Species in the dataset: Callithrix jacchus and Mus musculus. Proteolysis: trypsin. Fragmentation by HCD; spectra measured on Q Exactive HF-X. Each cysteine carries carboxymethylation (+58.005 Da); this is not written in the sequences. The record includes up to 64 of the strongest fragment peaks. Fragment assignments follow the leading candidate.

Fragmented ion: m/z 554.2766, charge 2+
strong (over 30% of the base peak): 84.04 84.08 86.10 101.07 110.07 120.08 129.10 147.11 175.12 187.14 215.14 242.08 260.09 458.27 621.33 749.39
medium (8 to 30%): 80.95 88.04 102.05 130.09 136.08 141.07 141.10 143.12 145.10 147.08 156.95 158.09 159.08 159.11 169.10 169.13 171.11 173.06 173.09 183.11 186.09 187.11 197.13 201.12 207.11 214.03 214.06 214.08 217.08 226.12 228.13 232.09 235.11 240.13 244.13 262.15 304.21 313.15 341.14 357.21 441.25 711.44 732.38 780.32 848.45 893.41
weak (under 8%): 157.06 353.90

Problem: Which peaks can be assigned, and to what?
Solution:
* 175.12 = y(1) +R
* 262.15 = y(2) +S
* 458.27 = y(4) +PV
* 621.33 = y(5) +Y
* 749.39 = y(6) +Q
* 173.06 = b(2) +DG
* 260.09 = b(3) +S
* 158.09 = y(1)-NH3
* 441.25 = y(4)-NH3
* 242.08 = b(3)-H2O
* 341.14 = b(4)-H2O
* 88.04 = a(1)
* 232.09 = a(3)
* 226.12 = int GSV-H2O
* 244.13 = int GSV
* 84.04 = imm. Q-NH3
* 101.07 = imm. Q
* 136.08 = imm. Y

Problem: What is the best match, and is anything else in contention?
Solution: DGSVQYPVSR
Reliability: 99%